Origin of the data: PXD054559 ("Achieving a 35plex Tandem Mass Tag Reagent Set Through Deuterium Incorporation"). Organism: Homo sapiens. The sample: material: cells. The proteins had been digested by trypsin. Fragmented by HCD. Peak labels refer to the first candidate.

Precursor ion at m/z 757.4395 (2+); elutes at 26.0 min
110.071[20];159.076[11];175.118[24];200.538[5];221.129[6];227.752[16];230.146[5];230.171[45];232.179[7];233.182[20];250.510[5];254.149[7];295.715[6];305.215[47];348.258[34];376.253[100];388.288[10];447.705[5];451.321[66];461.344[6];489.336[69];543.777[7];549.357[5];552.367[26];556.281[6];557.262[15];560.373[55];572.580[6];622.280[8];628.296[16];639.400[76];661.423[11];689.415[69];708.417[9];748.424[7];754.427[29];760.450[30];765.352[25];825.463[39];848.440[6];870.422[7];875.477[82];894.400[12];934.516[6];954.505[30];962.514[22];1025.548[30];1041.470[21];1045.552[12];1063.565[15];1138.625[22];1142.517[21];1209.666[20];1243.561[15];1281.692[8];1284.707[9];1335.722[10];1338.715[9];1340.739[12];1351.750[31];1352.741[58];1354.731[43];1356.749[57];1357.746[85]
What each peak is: 451.321 y1 +K[+304.2071]; 552.367 y2 +T; 639.400 y3 +S; 754.427 y4 +D; 825.463 y5 +A; 954.505 y6 +E; 1025.548 y7 +A; 1138.625 y8 +L; 376.253 b1 +[+304.2071]-A; 489.336 b2 +L; 560.373 b3 +A; 689.415 b4 +E; 760.450 b5 +A; 875.477 b6 +D; 962.514 b7 +S; 1063.565 b8 +T; 1045.552 b8-H2O; 348.258 a1; 461.344 a2; 661.423 a4; 934.516 a7; 305.215 cleaved tag
Call: [+304.2071]-ALAEADSTK[+304.2071]
Confidence in the match: 0.99
Modifications: a TMTpro tag on the N-terminus and a TMTpro tag on K9 | Share of listed intensity explained: 55% | Backbone bonds with an ion: 8 of 8 | Observed mass: 1512.864 Da